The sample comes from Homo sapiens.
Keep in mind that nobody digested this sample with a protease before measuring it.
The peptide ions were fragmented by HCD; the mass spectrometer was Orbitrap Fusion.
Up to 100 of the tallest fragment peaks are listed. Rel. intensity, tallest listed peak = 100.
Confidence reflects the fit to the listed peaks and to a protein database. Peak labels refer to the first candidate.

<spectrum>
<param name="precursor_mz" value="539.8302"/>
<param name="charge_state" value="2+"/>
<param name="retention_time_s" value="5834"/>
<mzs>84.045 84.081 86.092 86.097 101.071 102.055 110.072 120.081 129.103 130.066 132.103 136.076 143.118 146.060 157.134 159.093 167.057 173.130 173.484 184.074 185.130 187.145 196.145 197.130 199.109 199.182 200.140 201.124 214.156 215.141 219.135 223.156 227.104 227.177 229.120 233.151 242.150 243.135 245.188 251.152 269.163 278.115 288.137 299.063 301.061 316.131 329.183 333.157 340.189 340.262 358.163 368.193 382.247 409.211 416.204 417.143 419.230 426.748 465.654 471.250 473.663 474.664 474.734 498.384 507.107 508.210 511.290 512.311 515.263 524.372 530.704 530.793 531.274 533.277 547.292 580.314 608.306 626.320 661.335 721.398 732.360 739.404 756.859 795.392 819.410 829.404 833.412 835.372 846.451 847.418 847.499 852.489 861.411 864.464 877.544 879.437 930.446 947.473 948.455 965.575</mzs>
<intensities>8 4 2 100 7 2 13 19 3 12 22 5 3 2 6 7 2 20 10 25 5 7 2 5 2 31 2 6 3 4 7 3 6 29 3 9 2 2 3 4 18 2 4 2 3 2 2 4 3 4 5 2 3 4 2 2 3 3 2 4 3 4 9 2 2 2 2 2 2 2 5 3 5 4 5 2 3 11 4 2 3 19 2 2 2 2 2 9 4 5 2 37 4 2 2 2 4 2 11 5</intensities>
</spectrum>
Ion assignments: {"y1 +L": 132.103, "y2 +H": 269.163, "y3 +I": 382.247, "y4 +E": 511.290, "y5 +D": 626.320, "y6 +I": 739.404, "y7 +I": 852.489, "y7 2+": 426.748, "y8 +L": 965.575, "b2 +IL": 227.177, "b3 +I": 340.262, "y2-H2O": 251.152, "y5-H2O": 608.306, "y6-H2O": 721.398, "a2": 199.182, "internal-EI-CO": 215.141, "internal-ID": 229.120, "internal-EI": 243.135, "internal-IDE": 358.163, "internal-IIDE": 471.250, "immonium E-H2O": 84.045, "immonium L/I": 86.097, "immonium E": 102.055, "immonium H": 110.072}
Leading candidate: ILIIDEIHL
ID confidence: 50%
Close rivals: LIILDEIHL (50%)
Looks chimeric with: TVQGFQWTL [z=2] - b2 201.124, y2 233.151, b3 329.183, y3 419.230, b5 533.277, y4 547.292, b6 661.335, b7 847.418, y7 879.437